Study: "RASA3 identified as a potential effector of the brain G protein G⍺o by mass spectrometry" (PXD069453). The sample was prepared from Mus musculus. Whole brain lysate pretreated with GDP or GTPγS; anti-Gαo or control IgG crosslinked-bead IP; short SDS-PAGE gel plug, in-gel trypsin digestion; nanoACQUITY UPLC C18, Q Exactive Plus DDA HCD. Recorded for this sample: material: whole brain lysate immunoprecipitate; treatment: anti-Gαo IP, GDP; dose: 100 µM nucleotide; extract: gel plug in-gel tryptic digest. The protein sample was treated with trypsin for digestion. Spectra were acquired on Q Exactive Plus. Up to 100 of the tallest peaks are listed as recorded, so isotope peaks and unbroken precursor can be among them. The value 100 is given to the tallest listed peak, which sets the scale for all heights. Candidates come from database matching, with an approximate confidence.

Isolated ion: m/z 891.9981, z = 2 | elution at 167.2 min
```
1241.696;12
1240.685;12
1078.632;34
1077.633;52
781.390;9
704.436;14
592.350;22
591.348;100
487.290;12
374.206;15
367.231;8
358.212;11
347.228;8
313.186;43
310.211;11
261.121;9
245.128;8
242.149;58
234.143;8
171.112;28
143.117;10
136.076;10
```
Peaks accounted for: 591.35 [y5], 242.15 [b3], 1077.63 [y9], 313.19 [b4], 1078.63 [y9 13C], 171.11 [b2], 592.35 [y5 13C], 374.21 [int PYL], 704.44 [y6], 1240.69 [y10], 487.29 [int PYLL], 1241.70 [y10 13C], 358.21 [int LPF], 143.12 [a2], 136.08 [imm(Y)], 261.12 [int YP], 245.13 [int PF], 347.23 [y3], 234.14 [y2]
Peptide: GLAAVMYPYLLPFISK (prob. 99%)
Modified residues: none; Chemical formula: C88H135N17O20S; Calculated monoisotopic mass: 1781.9790 Da; Share of listed intensity explained: 94%; Backbone bonds with an ion: 9 of 15; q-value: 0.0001; Protein: E3 ubiquitin-protein ligase listerin (Ltn1, Q6A009); Position in protein: 354-369; Neutral mass: 1781.982 Da; Residues whose order the peaks leave open: G1-L2, V5-M6, P8-L10, P12-F13, S15-K16